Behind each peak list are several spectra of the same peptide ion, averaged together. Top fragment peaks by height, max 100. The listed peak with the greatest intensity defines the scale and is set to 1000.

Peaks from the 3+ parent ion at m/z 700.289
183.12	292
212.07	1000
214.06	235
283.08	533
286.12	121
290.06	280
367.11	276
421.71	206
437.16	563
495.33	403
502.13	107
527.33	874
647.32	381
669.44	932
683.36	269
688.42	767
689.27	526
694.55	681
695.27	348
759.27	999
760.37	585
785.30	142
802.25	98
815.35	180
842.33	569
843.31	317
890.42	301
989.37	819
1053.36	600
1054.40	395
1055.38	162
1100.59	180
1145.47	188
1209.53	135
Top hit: C(cam)PNTEC(cam)GAGVFM(ox)ANHFDR
ID confidence: 90%
Monoisotopic mass: 2097.8455 Da | Explained intensity: 50% | Bond coverage: 8 of 17
Identified fragments:
m/z 759.27: y6
m/z 669.44: y12++
m/z 527.33: y8++
m/z 688.42: y5
m/z 694.55: precursor-H2O+++
m/z 1053.36: y8
m/z 760.37: y6 13C
m/z 437.16: y3
m/z 1054.40: y8 13C
m/z 647.32: y17+++
m/z 290.06: y2
m/z 1209.53: y10
m/z 802.25: b7-NH3

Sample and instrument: This sample is of Zea mays origin. These are HCD spectra. Low-resolution MS/MS; allow 0.5 m/z on fragment masses.